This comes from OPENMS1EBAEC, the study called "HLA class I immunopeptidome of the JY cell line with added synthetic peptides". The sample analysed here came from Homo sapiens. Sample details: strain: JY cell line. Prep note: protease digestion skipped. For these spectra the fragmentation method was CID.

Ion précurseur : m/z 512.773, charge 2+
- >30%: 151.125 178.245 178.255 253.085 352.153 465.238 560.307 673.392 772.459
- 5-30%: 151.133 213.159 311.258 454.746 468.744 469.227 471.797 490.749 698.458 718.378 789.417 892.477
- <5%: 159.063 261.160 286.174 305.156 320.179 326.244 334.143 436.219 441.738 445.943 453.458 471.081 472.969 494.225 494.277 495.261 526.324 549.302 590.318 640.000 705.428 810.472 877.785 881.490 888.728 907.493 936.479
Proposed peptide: FLDALIVSM(ox) [0.99]
PTMs: oxidation on M9 | Formula: C47H77N9O14S | Intensity explained: 53% | Cleavages seen: 4 of 8 | Source protein: X-ray repair cross-complementing protein 5 (XRCC5, P13010) | Species: Homo sapiens | Measured neutral mass: 1023.531 Da | Order not shown by the fragments: F1-L2, D3-L5, S8-M9
What each peak is: 213.159 is int IV; 253.085 is y2; 261.160 is b2; 326.244 is int LIV; 334.143 is y3-H2O; 352.153 is y3; 465.238 is y4; 560.307 is b5; 673.392 is b6; 772.459 is b7